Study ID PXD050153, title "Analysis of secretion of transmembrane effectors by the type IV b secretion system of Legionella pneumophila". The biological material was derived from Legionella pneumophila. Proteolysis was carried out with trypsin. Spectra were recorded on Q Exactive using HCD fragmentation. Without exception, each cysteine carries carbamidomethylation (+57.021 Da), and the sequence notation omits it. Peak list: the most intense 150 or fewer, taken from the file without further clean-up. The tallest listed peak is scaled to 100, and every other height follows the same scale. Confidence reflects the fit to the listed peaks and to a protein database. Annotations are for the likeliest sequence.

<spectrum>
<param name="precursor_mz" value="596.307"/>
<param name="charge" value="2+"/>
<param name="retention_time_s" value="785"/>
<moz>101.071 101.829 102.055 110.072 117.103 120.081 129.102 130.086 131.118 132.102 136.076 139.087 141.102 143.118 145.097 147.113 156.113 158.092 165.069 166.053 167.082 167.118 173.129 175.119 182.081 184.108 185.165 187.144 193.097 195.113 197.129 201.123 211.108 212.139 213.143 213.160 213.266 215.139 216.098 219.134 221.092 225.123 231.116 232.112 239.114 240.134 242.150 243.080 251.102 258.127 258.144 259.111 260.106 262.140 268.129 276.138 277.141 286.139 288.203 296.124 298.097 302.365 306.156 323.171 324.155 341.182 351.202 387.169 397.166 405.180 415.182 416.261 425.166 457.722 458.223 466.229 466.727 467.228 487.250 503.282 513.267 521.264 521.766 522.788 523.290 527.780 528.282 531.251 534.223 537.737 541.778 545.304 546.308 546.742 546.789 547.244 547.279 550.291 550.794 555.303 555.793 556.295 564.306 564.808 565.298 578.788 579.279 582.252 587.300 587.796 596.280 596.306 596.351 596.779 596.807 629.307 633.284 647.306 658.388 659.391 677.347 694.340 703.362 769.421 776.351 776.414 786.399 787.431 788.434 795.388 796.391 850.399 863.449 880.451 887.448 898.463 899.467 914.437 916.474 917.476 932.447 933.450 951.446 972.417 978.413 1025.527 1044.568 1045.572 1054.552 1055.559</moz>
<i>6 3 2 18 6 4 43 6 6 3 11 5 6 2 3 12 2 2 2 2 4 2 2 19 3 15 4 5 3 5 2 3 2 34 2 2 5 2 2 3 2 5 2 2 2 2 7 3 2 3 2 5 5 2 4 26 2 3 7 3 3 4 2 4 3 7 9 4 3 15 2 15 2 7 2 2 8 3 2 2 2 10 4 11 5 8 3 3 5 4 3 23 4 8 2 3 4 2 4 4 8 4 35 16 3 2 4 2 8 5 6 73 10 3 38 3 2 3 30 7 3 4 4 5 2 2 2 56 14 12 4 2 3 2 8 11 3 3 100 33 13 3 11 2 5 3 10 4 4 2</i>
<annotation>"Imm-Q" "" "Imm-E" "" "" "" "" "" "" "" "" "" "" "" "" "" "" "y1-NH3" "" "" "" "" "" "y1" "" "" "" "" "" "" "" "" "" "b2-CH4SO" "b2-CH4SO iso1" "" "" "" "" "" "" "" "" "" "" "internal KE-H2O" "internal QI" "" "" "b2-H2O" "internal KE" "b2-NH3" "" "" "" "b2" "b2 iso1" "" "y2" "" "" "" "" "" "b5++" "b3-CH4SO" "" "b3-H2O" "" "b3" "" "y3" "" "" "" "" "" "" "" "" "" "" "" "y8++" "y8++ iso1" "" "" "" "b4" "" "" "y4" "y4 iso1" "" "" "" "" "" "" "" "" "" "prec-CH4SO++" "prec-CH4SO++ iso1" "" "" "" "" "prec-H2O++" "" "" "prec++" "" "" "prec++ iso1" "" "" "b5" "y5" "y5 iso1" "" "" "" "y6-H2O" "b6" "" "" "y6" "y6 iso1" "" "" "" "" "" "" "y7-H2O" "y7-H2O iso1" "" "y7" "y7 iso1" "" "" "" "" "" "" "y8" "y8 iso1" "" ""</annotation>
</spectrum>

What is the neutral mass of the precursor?
1190.599 Da, obtained as 2 × (m/z − 1.00728).

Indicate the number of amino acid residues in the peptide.
Residues: 9.

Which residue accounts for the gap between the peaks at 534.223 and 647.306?
The interval measures 113.083 and matches leucine or isoleucine (L/I), residue mass 113.084.

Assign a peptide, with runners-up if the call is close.
M[+15.9949]KEELEQIR
Posterior probability: 99%

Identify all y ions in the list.
y1, y2, y3, y4, y5, y6, y7 and y8.